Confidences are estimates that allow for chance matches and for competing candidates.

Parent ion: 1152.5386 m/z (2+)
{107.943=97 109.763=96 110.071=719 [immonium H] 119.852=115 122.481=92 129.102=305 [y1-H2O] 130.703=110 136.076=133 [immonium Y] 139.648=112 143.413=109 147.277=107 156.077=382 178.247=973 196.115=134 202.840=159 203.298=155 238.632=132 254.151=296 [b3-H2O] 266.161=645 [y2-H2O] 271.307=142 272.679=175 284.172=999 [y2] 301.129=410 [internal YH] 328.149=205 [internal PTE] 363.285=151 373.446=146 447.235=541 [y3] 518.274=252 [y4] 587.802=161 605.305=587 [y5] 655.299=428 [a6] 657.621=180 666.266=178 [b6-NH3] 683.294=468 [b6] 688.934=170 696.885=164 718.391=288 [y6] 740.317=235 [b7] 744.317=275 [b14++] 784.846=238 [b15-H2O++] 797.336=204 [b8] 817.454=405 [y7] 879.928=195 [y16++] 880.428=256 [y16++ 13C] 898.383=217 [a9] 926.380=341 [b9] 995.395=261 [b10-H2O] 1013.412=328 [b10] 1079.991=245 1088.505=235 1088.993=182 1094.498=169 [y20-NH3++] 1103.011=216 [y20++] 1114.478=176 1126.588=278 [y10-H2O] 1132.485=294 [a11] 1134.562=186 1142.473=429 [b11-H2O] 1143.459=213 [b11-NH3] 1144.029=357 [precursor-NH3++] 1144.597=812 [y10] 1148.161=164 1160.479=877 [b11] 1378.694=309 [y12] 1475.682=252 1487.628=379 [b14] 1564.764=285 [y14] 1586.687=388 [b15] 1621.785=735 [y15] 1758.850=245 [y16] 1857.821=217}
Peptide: VTAC[+57.0215]NHGGESFPTEVLSAYHK
Confidence in the match: 99%
Close rivals: -
Mods: carbamidomethylation on C4 | Molecular formula: C100H150N28O33S | Share of listed intensity explained: 73% | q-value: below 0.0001 | Residues the ladder does not order: T2-N5, P12-E14, H20-K21

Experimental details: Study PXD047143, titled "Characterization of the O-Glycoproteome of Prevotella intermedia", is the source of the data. Species: Prevotella intermedia ATCC 25611 = DSM 20706. Experimental condition: strain: ATCC 25611. The digesting enzyme was trypsin. Mass spectrometer used: Orbitrap Fusion Lumos.